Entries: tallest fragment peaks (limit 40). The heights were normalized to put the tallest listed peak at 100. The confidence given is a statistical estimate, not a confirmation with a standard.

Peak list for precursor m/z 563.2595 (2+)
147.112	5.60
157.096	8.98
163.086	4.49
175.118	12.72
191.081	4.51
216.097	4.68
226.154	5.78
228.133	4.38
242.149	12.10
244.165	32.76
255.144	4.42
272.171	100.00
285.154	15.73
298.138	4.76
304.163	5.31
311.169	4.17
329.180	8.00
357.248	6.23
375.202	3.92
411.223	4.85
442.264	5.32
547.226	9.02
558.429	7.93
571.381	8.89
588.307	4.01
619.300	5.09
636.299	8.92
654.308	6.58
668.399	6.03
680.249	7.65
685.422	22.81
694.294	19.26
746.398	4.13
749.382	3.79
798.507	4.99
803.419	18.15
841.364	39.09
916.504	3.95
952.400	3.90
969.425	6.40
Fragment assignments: 175.118 [y1 +R], 272.171 [y2 +P], 547.226 [y4 +C[+57.0215]D], 694.294 [y5 +F], 841.364 [y6 +F], 969.425 [y7 +Q], 157.096 [b1 +[+43.0058]-L], 285.154 [b2 +Q], 255.144 [y2-NH3], 952.400 [y7-NH3]
Peptide call: [+43.0058]-LQFFC[+57.0215]DPR (0.99)
Molecular formula: C50H72N14O14S
Mass error: -2.5 ppm
From protein: Acylglycerol kinase, mitochondrial (AGK, Q53H12)
Residues: 404-411
Organism: Homo sapiens
Observed mass: 1124.504 Da

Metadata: In terms of species, the sample is from Homo sapiens. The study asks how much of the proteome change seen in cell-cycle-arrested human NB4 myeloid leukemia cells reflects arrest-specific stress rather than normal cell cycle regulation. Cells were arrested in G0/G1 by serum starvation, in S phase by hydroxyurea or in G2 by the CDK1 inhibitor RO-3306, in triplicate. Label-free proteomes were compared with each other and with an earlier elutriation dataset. The protein sample was treated with trypsin for digestion. Fragmentation | HCD.